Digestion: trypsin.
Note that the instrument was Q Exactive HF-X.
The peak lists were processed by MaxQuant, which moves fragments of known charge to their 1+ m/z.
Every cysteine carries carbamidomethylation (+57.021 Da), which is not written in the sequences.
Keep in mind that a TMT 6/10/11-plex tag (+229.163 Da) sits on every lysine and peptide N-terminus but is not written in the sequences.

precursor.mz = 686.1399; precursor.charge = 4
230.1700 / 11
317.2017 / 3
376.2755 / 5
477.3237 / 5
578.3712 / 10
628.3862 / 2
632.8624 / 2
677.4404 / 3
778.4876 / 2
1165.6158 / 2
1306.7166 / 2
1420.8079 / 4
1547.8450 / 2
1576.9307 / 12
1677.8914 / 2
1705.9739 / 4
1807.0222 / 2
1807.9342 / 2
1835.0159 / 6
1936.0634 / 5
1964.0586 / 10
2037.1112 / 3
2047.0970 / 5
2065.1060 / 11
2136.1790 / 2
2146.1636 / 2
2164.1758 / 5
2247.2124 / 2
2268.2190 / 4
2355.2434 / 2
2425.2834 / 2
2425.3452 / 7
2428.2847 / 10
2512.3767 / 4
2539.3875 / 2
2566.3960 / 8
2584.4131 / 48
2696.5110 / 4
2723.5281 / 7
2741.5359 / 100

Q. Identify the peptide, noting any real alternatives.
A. SPKGEFKDEEETVTTK, probability 0.99

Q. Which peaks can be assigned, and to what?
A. 376.2755 y1+ | 477.3237 y2+ | 578.3712 y3+ | 677.4404 y4+ | 778.4876 y5+ | 1165.6158 y8+ | 2425.3452 y15+ | 317.2017 b1+ | 1576.9307 b8+ | 1705.9739 b9+ | 1835.0159 b10+ | 1964.0586 b11+ | 2065.1060 b12+ | 2164.1758 b13+ | 2047.0970 b12-H2O+ | 2146.1636 b13-H2O+ | 2247.2124 b14-H2O+ | 1807.0222 a10+ | 1936.0634 a11+ | 2037.1112 a12+ | 2136.1790 a13+ | 2741.5359 precursor+ | 230.1700 tag ion

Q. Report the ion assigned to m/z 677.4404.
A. mz=677.4404; ion=y4+; description=the last 4 residues (VTTK), charge 1+

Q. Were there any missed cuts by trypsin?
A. Yes, 2; the enzyme did not cut after K3 and K7.